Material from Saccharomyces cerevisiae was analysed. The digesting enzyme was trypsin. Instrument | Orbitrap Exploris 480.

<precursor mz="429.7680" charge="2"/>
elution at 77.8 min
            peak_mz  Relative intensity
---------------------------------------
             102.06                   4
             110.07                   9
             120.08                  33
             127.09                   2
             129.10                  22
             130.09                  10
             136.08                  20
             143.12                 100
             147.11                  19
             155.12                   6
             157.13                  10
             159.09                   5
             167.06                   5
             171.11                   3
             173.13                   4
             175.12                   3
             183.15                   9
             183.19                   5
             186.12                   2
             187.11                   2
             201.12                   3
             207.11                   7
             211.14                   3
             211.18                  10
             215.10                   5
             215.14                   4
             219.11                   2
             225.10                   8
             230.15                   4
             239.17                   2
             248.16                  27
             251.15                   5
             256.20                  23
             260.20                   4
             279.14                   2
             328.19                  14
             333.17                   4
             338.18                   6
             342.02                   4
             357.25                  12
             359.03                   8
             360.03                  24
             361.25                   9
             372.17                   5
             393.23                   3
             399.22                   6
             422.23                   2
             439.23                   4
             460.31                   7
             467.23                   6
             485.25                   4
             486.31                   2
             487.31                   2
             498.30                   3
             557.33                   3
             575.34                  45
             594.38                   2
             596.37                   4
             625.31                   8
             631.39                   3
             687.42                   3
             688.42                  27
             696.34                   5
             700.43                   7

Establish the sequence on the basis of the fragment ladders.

Precursor m/z 429.7680 at 2+ works out to 857.521 Da neutral mass.

y ions read from the C-terminal end; the starting point is water plus a proton (19.018):
y1 147.11: +128.09 = K
y2 248.16: +101.05 = T
y3 361.25: +113.09 = L/I
y4 460.31: +99.06 = V
y5 575.34: +115.03 = D
y6 688.42: +113.08 = L/I
From the last y ion up to MH+: 170.11 = L/I with the terminal +57.02

b ladder (N-terminus first), start = proton (1.007):
b1 171.11: +170.10 = L/I with the terminal +57.02
b3 399.22: +228.11 = a gap, perhaps D + L/I, or E + V, or M + P
b4 498.30: +99.08 = V
Final b -> MH+ less water: 342.22 = an unassigned stretch

[+57.0215]-LIDVITK matches; calculated mass 857.522 Da. The mass differences alone cannot distinguish L from I.

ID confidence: 85%
Fragment matches:
mz,ion
147.11,y1
248.16,y2
361.25,y3
460.31,y4
575.34,y5
688.42,y6
171.11,b1
399.22,b3
498.30,b4
129.10,y1-H2O
130.09,y1-NH3
230.15,y2-H2O
557.33,y5-H2O
143.12,a1
256.20,a2
187.11,int(DV-CO)
215.10,int(DV)
215.14,int(IT)
328.19,int(IDV)